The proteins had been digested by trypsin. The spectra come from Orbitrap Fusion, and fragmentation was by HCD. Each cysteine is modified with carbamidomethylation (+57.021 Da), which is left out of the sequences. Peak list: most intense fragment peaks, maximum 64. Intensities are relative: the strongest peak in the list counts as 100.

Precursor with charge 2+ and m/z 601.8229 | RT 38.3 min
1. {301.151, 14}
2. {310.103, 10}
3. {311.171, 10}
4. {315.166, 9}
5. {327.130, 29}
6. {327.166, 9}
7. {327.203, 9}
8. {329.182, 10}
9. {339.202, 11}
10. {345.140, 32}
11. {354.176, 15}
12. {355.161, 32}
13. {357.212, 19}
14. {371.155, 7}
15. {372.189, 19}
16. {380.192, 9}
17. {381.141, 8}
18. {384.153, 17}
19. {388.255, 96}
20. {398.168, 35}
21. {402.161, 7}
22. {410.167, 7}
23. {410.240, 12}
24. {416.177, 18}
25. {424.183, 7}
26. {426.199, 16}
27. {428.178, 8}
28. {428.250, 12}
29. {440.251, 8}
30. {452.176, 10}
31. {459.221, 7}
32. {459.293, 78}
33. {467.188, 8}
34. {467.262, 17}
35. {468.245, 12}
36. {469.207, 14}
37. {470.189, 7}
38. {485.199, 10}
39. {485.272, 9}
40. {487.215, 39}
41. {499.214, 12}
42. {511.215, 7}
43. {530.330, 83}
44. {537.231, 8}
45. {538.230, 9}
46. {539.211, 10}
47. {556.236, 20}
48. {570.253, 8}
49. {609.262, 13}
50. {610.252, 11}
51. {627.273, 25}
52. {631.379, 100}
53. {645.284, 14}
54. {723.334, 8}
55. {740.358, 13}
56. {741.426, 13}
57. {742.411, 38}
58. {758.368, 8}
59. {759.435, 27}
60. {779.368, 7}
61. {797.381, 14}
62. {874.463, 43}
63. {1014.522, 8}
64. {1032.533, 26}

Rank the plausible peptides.
1. GLGTDQTAALAGK 0.99

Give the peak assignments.
301.151 [int QTA], 311.171 [b4-H2O], 327.130 [int TDQ-H2O], 327.203 [int AALA], 329.182 [b4], 345.140 [int TDQ], 357.212 [int TAAL], 372.189 [int QTAA], 388.255 [y4], 402.161 [int GTDQ], 416.177 [int DQTA], 426.199 [b5-H2O], 459.293 [y5], 530.330 [y6], 631.379 [y7], 741.426 [y8-H2O], 742.411 [y8-NH3], 759.435 [y8], 797.381 [b9-H2O], 874.463 [y9], 1014.522 [y11-H2O], 1032.533 [y11]

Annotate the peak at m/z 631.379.
You are looking at y7 at m/z 631.379, which corresponds to the last 7 residues (TAALAGK), charge 1+.

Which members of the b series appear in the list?
b4.

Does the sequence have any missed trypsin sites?
None were missed.

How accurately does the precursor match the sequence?
Theoretical m/z 601.8224; mass error +0.8 ppm.